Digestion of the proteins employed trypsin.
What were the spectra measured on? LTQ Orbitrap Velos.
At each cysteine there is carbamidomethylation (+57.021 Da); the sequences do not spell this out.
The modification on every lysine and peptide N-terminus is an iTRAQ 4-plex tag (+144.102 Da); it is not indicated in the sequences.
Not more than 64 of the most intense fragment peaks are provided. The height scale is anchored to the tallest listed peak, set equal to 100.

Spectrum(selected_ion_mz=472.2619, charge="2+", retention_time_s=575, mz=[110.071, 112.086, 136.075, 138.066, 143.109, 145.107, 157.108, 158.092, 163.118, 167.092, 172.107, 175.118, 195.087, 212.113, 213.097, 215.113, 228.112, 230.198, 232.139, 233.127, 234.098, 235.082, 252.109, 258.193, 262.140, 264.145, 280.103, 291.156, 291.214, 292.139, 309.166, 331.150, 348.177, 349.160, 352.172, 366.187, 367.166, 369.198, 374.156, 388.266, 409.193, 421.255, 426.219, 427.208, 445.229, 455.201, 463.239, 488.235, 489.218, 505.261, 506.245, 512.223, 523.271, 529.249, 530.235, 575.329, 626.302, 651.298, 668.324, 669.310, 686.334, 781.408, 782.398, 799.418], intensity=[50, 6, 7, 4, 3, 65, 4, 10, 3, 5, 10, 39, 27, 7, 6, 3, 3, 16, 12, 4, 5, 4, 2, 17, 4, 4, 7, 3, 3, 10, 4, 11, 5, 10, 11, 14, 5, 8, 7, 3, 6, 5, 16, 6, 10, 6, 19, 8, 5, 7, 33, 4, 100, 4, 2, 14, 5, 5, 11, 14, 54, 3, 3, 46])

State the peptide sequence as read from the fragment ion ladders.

The neutral mass of the precursor (m/z 472.2619, 2+) is 942.509 Da.

y series | from C-terminus | start H2O + H+ (19.018):
y1 175.118: +156.100 = R
y2 232.139: +57.021 = G
y3 369.198: +137.059 = H
y4 426.219: +57.021 = G
y5 523.271: +97.052 = P
y6 686.334: +163.063 = Y
Final y -> MH+: 257.18 = L/I with the terminal +144.10

b ions, from the N-terminus, starting at a proton (1.007):
b1 258.193: +257.186 = L/I with the terminal +144.10
b2 421.255: +163.062 = Y
b4 575.329: +154.074 = a gap consistent with G + P
From the last b ion to the whole peptide (MH+, less water): 350.18 = a gap (residues unknown)

The peptide IYPGHGR is the match, with a theoretical mass of 942.516 Da. Telling L from I takes more than these masses.

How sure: 99%
Fragment assignments:
imm(H) 110.071
imm(R-NH3) 112.086
imm(Y) 136.075
tag ion 145.107
y1-H2O 157.108
y1-NH3 158.092
int(GH-CO) 167.092
y1 175.118
int(GH) 195.087
y2-NH3 215.113
a1 230.198
y2 232.139
int(GHG) 252.109
b1 258.193
y5^2+ 262.140
int(PGH) 292.139
int(PGHG) 349.160
y3-NH3 352.172
y3 369.198
y4-NH3 409.193
b2 421.255
y4 426.219
int(YPGH) 455.201
y5-NH3 506.245
y5 523.271
b4 575.329
y6-NH3 669.310
y6 686.334